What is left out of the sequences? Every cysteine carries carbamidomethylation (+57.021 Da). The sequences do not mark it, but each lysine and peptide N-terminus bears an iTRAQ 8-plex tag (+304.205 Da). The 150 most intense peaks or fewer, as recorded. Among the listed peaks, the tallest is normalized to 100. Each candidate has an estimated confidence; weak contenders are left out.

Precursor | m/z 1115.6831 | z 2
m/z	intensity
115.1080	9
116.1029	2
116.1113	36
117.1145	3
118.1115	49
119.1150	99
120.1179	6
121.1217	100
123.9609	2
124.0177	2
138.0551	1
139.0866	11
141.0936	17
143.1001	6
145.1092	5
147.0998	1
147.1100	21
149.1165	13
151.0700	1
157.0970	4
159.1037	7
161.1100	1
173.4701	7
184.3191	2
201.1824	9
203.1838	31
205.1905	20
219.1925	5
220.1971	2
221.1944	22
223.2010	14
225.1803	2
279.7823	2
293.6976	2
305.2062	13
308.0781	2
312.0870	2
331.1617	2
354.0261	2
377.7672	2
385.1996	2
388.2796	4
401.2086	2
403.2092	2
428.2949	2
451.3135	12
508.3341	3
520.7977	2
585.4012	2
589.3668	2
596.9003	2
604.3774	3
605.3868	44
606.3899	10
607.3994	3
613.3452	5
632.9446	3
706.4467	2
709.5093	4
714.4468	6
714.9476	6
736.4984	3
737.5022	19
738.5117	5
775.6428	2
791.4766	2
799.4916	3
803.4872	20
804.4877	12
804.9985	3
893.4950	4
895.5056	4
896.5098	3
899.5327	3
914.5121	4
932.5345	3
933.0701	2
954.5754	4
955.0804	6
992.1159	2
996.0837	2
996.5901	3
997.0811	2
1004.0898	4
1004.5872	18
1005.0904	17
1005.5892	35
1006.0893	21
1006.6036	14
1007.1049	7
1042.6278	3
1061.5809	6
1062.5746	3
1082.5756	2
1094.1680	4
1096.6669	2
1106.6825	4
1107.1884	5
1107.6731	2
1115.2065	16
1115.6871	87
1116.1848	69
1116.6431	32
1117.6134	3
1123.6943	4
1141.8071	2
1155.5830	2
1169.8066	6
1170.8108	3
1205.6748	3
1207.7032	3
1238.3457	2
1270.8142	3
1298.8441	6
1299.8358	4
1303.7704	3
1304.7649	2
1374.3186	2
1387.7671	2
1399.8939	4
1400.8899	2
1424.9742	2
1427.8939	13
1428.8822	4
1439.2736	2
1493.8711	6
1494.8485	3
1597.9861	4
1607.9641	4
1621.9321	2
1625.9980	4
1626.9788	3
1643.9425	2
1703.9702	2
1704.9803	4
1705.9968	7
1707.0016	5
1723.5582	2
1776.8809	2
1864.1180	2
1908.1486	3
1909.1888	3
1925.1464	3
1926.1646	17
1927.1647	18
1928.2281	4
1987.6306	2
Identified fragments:
115.11: tag reporter
116.10: tag reporter
116.11: tag reporter
117.11: tag reporter
118.11: tag reporter
119.12: tag reporter
120.12: tag reporter
121.12: tag reporter
451.31: y1
508.33: y2
605.39: y3
606.39: y3 isotope
706.45: y4
709.51: a1
714.45: b4^2+
714.95: b4^2+ isotope
737.50: b1
738.51: b1 isotope
803.49: y5
804.49: y5 isotope
914.51: y6-H2O
932.53: y6
1061.58: y7
1106.68: precursor-H2O^2+
1107.19: precursor-H2O^2+ isotope
1115.69: precursor^2+
1116.18: precursor^2+ isotope
1141.81: a2
1169.81: b2
1170.81: b2 isotope
1298.84: b3
1399.89: a4
1400.89: a4 isotope
1427.89: b4
1493.87: y8
1597.99: a6
1607.96: b6-H2O
1626.00: b6
1706.00: b7-NH3
1707.00: b7-NH3 isotope
Peptide candidates:
1. KKEEPTPGK: 0.99
Modified residues: only the fixed ones | Molecular formula: C72[13C]28H172N24[15N]4O27 | Precursor error: -11.2 ppm | Share of listed intensity explained: 53% | Bonds covered: 8 of 8 | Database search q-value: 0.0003 | Neutral mass: 2229.352 Da | Order taken from the database: none

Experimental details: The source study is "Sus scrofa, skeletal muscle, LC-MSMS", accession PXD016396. The sample derives from Sus scrofa domesticus. Sample conditions: run type: fraction series; strain: Duroc x Landrace x Large White crossbred; material: longissimus dorsi skeletal muscle; multiplexed diets: control (1.31% lysine), lysine deficiency (0.83% lysine), lysine rescue, pooled reference; fraction: 8. enzyme=trypsin. Measured on Orbitrap Fusion (HCD).